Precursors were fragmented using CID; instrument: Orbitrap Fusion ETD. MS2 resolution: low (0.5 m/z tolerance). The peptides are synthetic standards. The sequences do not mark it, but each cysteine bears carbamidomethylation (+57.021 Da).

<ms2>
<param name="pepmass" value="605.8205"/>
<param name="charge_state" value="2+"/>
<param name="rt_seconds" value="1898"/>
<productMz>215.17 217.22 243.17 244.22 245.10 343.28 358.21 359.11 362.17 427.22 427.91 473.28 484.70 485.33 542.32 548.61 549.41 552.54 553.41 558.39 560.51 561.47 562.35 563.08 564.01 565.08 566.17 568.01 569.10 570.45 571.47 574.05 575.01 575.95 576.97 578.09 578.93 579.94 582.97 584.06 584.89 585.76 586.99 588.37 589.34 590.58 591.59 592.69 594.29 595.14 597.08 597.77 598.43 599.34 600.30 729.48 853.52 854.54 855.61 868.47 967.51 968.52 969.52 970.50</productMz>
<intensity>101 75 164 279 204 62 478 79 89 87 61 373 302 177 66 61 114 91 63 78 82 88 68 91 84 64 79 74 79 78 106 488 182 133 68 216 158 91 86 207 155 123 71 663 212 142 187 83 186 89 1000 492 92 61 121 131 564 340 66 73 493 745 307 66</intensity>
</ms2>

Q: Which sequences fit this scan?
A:
- LEDPGQDLVPK - 0.99

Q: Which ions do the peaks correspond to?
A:
  215.17 a2
  243.17 b2
  244.22 y2
  343.28 y3
  358.21 b3
  359.11 b3 M+1
  427.22 a4
  484.70 y9 2+
  549.41 y10 2+
  571.47 y5
  597.08 prec-H2O 2+
  853.52 y8
  854.54 y8 M+1
  868.47 b8
  967.51 b9
  968.52 y9
  969.52 y9 M+1